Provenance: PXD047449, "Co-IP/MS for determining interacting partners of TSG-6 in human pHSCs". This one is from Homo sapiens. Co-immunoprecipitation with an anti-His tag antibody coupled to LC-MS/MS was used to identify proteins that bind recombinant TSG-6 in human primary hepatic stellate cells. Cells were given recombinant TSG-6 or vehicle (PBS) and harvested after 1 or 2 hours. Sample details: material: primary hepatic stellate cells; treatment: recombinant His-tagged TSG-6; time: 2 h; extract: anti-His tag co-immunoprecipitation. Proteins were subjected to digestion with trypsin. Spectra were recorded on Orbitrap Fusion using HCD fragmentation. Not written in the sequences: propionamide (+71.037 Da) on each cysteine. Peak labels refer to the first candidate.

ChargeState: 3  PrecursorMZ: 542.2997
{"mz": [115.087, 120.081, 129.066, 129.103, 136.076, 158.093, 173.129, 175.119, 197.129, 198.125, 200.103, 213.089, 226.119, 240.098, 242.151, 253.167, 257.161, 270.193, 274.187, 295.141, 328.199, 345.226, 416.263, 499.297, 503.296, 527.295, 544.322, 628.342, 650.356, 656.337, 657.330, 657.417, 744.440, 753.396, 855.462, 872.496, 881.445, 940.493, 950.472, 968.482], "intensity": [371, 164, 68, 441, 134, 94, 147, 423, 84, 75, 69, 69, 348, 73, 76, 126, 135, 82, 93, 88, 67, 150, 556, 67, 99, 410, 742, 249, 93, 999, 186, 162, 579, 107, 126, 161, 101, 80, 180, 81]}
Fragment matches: 175.12 -> y1 | 274.19 -> y2 | 345.23 -> y3 | 416.26 -> y4 | 544.32 -> y5 | 744.44 -> y7 | 872.50 -> y8 | 270.19 -> b2 | 527.30 -> b4 | 656.34 -> b5 | 753.40 -> b6 | 881.45 -> b7 | 968.48 -> b8 | 158.09 -> y1-NH3 | 257.16 -> y2-NH3 | 328.20 -> y3-NH3 | 855.46 -> y8-NH3 | 253.17 -> b2-NH3 | 950.47 -> b8-H2O | 499.30 -> a4 | 628.34 -> a5 | 940.49 -> a8 | 198.13 -> internal PQ-CO | 200.10 -> internal QA | 226.12 -> internal PQ | 242.15 -> internal LQ
Peptide candidates:
- LRQEEPQSLQAAVR (confidence 99%)
Mass error: +4.9 ppm; Intensity explained: 74%; Backbone bonds with an ion: 11 of 13; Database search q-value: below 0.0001